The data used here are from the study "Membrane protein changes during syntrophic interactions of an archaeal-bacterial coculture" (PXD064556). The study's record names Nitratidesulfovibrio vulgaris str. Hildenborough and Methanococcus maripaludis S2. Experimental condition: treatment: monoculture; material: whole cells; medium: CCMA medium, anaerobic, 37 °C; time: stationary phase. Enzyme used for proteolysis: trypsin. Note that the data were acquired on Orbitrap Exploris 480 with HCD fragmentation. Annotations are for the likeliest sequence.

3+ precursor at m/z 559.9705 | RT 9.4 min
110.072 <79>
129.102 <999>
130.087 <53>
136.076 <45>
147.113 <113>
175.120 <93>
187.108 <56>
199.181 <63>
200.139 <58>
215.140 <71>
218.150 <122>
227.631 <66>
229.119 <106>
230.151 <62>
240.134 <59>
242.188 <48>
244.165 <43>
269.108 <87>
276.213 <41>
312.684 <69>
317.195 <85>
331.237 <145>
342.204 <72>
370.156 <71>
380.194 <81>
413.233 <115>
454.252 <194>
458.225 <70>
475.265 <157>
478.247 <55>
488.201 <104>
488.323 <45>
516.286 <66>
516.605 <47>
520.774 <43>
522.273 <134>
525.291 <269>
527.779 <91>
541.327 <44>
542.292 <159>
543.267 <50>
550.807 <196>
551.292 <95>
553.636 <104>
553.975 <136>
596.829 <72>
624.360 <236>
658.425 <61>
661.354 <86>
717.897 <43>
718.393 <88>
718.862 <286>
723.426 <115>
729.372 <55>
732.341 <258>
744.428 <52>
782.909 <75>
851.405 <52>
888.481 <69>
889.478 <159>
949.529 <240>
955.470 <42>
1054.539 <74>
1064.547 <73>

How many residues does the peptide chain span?
Residue count: 15.

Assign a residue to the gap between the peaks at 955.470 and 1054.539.
The two peaks differ by 99.069; this matches valine (V), residue mass 99.068.

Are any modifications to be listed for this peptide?
No, none to report.

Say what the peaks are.
imm. H 110.072
y1 175.120
y4^2+ 227.631
b2 242.188
y6^2+ 312.684
y3 317.195
y4 454.252
y9^2+ 475.265
b8^2+ 478.247
DEKD internal 488.201
y14^3+ 522.273
y5 525.291
b9^2+ 527.779
parent-18^3+ 553.975
y11^2+ 596.829
y6 624.360
y12^2+ 661.354
y13^2+ 718.862
y7 723.426
b6 729.372
y14^2+ 782.909
y9 949.529
b8 955.470
b9 1054.539
y10 1064.547

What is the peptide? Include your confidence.
IKDEKDPEVVAHAAR (very high)